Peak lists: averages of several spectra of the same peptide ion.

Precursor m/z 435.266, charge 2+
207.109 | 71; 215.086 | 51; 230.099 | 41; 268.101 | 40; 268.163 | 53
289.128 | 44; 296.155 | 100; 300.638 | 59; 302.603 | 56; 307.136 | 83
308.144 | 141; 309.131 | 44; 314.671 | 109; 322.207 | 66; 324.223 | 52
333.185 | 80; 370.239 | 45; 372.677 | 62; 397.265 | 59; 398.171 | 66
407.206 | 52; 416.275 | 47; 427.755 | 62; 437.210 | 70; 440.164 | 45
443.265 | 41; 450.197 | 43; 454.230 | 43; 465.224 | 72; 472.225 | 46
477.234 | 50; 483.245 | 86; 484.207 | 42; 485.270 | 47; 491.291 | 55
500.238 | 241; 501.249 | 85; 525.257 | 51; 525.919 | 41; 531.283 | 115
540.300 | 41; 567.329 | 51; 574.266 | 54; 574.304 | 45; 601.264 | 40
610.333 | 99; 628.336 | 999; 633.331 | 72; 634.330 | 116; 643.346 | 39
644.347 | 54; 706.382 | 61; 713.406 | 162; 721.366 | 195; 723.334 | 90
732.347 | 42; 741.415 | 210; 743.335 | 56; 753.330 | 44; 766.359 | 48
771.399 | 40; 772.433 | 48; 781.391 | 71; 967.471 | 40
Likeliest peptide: KLPPTWK
How sure: confident
Mods: none; Elemental formula: C43H68N10O9; Source protein: Small ribosomal subunit protein uS15 (RPS13, Q05761); Organism: Zea mays; Residues the ladder does not order: P4-T5, W6-K7
Fragment matches:
mz,ion
296.155,internal PPT
314.671,y5++
322.207,b3-NH3
333.185,y2
531.283,y4
610.333,y5-H2O
628.336,y5
706.382,b6-NH3
741.415,y6

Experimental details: Sample organism: Zea mays. Fragmentation by CID.